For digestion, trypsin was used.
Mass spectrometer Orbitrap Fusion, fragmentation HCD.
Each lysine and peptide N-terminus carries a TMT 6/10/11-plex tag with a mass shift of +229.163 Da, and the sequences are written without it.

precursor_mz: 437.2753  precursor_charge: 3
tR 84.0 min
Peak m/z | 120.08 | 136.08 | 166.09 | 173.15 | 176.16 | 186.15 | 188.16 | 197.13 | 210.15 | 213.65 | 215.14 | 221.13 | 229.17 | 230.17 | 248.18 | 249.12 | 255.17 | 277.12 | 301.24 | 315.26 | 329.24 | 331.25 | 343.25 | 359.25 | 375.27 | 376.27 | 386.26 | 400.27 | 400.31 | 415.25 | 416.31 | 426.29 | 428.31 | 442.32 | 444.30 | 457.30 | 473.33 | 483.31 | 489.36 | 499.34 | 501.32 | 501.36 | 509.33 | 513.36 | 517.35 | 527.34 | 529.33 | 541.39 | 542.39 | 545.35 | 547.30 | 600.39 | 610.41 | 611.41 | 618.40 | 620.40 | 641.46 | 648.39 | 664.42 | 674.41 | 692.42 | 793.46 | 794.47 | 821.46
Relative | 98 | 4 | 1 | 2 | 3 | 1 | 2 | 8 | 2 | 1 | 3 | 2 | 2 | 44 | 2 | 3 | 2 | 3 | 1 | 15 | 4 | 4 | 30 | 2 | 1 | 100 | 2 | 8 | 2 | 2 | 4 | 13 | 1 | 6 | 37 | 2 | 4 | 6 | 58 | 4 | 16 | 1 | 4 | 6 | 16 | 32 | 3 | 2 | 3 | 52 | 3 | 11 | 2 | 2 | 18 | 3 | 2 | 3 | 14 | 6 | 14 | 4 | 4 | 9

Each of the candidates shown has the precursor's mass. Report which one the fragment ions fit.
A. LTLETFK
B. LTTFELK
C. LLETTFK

Chosen: B (LTTFELK).

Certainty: high, 99%
Matched peaks: 376.27 y1, 489.36 y2, 618.40 y3, 343.25 b1, 444.30 b2, 545.35 b3, 692.42 b4, 821.46 b5, 359.25 y1-NH3, 600.39 y3-H2O, 426.29 b2-H2O, 527.34 b3-H2O, 674.41 b4-H2O, 315.26 a1, 416.31 a2, 517.35 a3, 664.42 a4, 793.46 a5, 221.13 internal-TF-CO, 249.12 internal-TF, 277.12 internal-FE, 120.08 imm(F), 230.17 whole tag